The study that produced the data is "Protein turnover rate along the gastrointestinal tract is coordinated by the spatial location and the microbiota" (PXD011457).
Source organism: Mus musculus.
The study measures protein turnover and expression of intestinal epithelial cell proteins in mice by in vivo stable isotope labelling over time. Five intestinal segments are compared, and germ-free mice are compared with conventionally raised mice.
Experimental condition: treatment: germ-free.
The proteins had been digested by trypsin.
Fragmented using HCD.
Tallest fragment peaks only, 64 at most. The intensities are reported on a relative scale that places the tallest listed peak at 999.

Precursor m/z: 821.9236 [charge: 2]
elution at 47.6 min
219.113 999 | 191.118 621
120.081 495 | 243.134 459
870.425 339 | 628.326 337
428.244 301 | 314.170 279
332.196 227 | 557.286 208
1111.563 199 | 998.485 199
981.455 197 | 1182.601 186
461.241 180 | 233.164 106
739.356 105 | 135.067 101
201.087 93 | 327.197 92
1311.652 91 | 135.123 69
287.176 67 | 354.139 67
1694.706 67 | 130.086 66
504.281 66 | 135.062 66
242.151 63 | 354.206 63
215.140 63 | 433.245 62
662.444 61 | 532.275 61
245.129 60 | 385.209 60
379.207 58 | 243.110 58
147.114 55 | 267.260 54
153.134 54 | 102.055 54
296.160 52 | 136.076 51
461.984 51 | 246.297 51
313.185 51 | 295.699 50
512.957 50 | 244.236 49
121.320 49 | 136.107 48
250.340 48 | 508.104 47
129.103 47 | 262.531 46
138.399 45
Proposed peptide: AFLEALQNQAETSSK(+6)
Match confidence: 99%
Modified residues: a heavy SILAC label on K15
Molecular formula: C64[13C]6H113N19O26
Matched intensity: 80%
Bond coverage: 11 of 14
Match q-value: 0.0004
Protein: Heat shock protein 75 kDa, mitochondrial (Trap1, Q9CQN1)
Protein positions: 184-198
Residues the ladder does not order: A1-F2, N8-Q9
Assigned peaks:
  102.055 immonium E
  120.081 immonium F
  135.123 y1-H2O
  136.107 y1-NH3
  153.134 y1
  191.118 a2
  201.087 int. EA
  215.140 int. LE-CO
  219.113 b2
  242.151 int. LQ
  243.110 int. QN
  243.134 int. LE
  296.160 int. LEA-H2O
  313.185 int. ALQ
  314.170 int. LEA
  327.197 y3
  332.196 b3
  428.244 y4
  433.245 a4
  461.241 b4
  504.281 a5
  532.275 b5
  557.286 y5
  628.326 y6
  739.356 y7-NH3
  870.425 y8
  981.455 y9-NH3
  998.485 y9
  1111.563 y10
  1182.601 y11
  1311.652 y12